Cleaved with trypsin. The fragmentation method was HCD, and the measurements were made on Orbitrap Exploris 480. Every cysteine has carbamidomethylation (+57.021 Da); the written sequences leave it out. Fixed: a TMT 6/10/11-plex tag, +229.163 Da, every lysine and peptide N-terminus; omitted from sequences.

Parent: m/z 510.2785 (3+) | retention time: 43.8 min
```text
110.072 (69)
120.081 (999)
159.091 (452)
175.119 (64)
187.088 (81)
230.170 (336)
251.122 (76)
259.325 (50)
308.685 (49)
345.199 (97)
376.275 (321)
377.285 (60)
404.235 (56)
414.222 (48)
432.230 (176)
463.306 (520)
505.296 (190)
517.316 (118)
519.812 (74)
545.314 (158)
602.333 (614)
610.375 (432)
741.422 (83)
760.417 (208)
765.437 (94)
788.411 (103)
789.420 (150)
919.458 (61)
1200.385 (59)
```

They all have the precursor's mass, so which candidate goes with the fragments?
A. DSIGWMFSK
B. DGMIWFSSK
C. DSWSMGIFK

Candidate A, DSIGWMFSK. The b and y ions that match come to 10 for A, 3 for B and 3 for C.

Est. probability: 99%
Explained peaks:
y1: 376.275
y2: 463.306
y3: 610.375
y4: 741.422
b1: 345.199
b2: 432.230
b3: 545.314
b4: 602.333
b5: 788.411
b6: 919.458
b2-H2O: 414.222
a2: 404.235
a3: 517.316
a5: 760.417
Imm-F: 120.081
Imm-W: 159.091
intact tag: 230.170